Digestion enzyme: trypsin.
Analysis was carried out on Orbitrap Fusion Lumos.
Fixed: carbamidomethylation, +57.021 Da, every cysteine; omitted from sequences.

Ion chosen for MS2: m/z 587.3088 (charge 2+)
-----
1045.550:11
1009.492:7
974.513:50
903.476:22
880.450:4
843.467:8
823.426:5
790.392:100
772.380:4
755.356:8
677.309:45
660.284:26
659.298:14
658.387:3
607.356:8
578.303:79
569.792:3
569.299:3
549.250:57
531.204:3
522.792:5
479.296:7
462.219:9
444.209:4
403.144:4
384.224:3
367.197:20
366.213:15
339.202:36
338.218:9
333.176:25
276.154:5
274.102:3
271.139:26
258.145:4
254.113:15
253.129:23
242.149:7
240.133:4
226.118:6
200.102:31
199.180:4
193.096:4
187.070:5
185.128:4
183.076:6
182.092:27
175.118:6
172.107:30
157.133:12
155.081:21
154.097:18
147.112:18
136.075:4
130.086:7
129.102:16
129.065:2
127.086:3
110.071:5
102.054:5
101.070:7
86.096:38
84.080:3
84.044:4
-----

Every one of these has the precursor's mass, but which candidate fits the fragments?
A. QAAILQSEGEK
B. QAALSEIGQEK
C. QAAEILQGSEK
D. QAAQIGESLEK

Candidate A. Number of matched b and y ions: 13 for A, 9 for B, 7 for C and 8 for D.

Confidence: 99%
Fragment assignments: 790.392 y7, 578.303 p-H2O 2+, 549.250 y5, 974.513 y9, 677.309 y6, 86.096 imm(L/I), 200.102 b2, 172.107 a2, 182.092 b2-H2O, 660.284 y6-NH3, 271.139 b3, 333.176 y3, 253.129 b3-H2O, 903.476 y8, 367.197 b4-NH3, 147.112 y1, 129.102 y1-H2O, 366.213 b4-H2O, 254.113 b3-NH3, 659.298 y6-H2O, 157.133 internal AI-CO, 1045.550 y10, 462.219 y4, 607.356 b6-H2O, 101.070 a1, 242.149 internal LQ, 1009.492 b10-H2O, 130.086 y1-NH3, 479.296 b5-H2O, 183.076 b2-NH3, 276.154 y2, 187.070 internal EG, 823.426 b8-H2O, 102.054 imm(E), 84.044 imm(E-H2O), 772.380 y7-H2O, 258.145 y2-H2O, 880.450 b9-H2O, 185.128 internal AI, 403.144 internal SEGE, 444.209 y4-H2O, 84.080 imm(K-NH3), 384.224 b4, 274.102 internal SEG